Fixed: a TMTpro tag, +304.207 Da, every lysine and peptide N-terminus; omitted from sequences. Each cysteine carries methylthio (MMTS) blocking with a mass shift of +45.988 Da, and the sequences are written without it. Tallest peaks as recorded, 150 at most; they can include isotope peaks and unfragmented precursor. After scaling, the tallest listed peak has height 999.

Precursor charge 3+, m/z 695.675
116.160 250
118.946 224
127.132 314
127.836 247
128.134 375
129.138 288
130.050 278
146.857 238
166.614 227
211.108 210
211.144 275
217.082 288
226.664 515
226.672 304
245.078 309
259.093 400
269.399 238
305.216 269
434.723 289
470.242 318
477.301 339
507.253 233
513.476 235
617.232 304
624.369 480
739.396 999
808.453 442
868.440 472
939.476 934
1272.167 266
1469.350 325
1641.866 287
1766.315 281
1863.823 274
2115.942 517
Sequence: TAFDEAIAELDTLNEE
Probability: 90%
Modifications: only the fixed ones | Intensity explained: 42% | Bonds covered: 5 of 15 | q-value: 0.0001 | Protein match: 14-3-3 protein beta/alpha (YWHAB, P31946) | Location: 196-211 | Peptide ends: one end was not made by the enzyme
Marked peaks:
ion	m/z
tag reporter	127.132
tag reporter	128.134
tag reporter	129.138
y(1)-H2O	130.050
y(2)-H2O	259.093
cleaved tag	305.216
b(2)	477.301
b(3)	624.369
b(4)	739.396
b(5)	868.440
b(6)	939.476

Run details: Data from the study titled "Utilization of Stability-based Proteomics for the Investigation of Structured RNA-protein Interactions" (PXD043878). The sample under study is from Homo sapiens. Protease for the digest: trypsin. Instrument: Orbitrap Exploris 480 (fragmentation by HCD).